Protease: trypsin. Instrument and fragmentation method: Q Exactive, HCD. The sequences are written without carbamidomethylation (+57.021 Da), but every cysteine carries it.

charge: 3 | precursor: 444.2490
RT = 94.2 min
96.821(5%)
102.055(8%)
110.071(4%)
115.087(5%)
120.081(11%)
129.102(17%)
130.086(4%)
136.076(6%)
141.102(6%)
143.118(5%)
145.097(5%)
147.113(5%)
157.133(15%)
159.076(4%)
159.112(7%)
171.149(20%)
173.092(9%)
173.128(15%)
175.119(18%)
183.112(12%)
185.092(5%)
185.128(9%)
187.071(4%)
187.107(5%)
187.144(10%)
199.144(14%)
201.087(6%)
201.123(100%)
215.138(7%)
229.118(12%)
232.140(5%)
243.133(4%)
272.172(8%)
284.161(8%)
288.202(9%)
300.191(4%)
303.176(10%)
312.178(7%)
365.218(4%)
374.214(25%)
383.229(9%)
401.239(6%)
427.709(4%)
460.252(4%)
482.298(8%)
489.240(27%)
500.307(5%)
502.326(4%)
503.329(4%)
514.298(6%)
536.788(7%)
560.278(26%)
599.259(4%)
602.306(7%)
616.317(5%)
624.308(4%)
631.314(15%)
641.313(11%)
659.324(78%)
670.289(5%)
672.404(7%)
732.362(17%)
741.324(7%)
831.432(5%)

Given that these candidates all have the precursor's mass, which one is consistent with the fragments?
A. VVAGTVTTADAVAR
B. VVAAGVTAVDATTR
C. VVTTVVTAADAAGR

It is C, VVTTVVTAADAAGR. In terms of matched b and y ions, the counts are 2 for A, 2 for B and 13 for C.

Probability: 99%
Marked peaks:
  175.12 y1
  232.14 y2
  303.18 y3
  374.21 y4
  489.24 y5
  560.28 y6
  631.31 y7
  732.36 y8
  831.43 y9
  199.14 b2
  300.19 b3
  401.24 b4
  500.31 b5
  383.23 b4-H2O
  482.30 b5-H2O
  171.15 a2